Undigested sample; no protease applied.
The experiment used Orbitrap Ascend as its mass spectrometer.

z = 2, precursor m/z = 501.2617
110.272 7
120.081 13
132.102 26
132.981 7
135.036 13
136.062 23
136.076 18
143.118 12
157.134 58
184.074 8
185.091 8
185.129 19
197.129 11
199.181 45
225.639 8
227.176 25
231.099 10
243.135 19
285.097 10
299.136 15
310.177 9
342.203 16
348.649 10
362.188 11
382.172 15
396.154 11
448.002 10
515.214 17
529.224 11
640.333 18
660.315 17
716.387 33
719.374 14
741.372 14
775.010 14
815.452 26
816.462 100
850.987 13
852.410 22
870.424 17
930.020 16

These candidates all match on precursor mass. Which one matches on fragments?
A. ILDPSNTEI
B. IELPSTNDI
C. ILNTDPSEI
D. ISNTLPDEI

Option: A; peptide: ILDPSNTEI. Compare the matched b and y ions: 8 for A, 3 for B, 4 for C and 3 for D.

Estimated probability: 95%
Assigned peaks: 132.10 = y1, 199.18 = a2, 227.18 = b2, 243.14 = y2-H2O, 299.14 = PSN internal, 342.20 = b3, 362.19 = y3, 529.22 = PSNTE internal, 640.33 = b6, 660.32 = y6, 741.37 = b7, 852.41 = b8-H2O, 870.42 = b8